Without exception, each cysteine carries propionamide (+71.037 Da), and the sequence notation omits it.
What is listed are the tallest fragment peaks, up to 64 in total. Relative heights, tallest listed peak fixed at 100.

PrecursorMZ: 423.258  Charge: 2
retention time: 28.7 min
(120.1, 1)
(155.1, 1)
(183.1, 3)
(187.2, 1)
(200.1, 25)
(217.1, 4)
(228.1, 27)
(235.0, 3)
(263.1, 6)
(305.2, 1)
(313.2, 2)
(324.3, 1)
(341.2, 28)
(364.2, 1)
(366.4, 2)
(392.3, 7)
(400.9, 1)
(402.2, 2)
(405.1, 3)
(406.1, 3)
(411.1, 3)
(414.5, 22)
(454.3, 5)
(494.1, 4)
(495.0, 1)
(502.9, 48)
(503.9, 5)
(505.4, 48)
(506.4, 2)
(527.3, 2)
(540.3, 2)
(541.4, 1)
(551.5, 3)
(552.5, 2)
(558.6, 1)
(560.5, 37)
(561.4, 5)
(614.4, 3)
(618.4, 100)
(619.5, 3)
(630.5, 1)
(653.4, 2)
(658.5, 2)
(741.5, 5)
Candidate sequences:
1. NLILSTGK: 99%
PTMs: none | Bond coverage: 4 of 7 | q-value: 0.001 | Observed mass: 844.501 Da | Residues the ladder does not order: N1-L2, T6-K8
Interpreted peaks:
- y6, 618.4
- y5, 505.4
- b3, 341.2
- b2, 228.1
- a2, 200.1
- parent-H2O^2, 414.5
- y4, 392.3
- b4, 454.3
- a6, 614.4
- y6+i, 619.5
- a3, 313.2
- y5+i, 506.4
- y3, 305.2

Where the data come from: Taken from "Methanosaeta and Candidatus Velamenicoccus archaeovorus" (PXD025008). Differential ultracentrifugation (10 000 S and 100 S), protein extraction, SDS-PAGE with 10 slices per lane, in-gel trypsin digestion, C18 ZipTip cleanup, Easy-nLC II nano-HPLC with LTQ Orbitrap Velos MS/MS. Proteins were digested with trypsin. Acquired on LTQ Orbitrap Velos with CID. Low-resolution MS/MS; allow 0.5 m/z on fragment masses.